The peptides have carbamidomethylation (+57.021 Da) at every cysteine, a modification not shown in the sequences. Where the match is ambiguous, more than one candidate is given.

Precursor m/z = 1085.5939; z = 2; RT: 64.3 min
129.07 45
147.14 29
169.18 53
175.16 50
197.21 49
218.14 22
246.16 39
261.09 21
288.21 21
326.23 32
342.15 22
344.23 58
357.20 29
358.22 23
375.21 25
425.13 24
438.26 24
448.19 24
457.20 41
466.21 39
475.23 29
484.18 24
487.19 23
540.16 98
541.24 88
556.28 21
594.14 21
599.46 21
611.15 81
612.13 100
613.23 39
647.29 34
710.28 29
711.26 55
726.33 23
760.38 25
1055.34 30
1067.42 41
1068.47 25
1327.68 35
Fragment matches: 147.14 [y1 +K]; 218.14 [y2 +A]; 448.19 [y4 +TE]; 647.29 [y6 +AQ]; 760.38 [y7 +L]; 1327.68 [y13]; 288.21 [b3 +EGT]; 484.18 [b5 +PV]; 129.07 [y1-H2O]; 466.21 [b5-H2O]; 726.33 [b7-H2O]; 357.20 [a4]
Putative IDs:
1. EGTPVFLVGGKPEVLAQTEAK - 90%
Modifications: none; Precursor error: +2.4 ppm; Intensity explained: 23%; Bond coverage: 8 of 20; Order not shown by the fragments: E1-T3, P4-V5, F6-V8, G9-V14, A16-Q17, T18-E19

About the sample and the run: Proteolysis: trypsin. Which instrument? Orbitrap Fusion Lumos. Fragment tolerance: 0.5 m/z.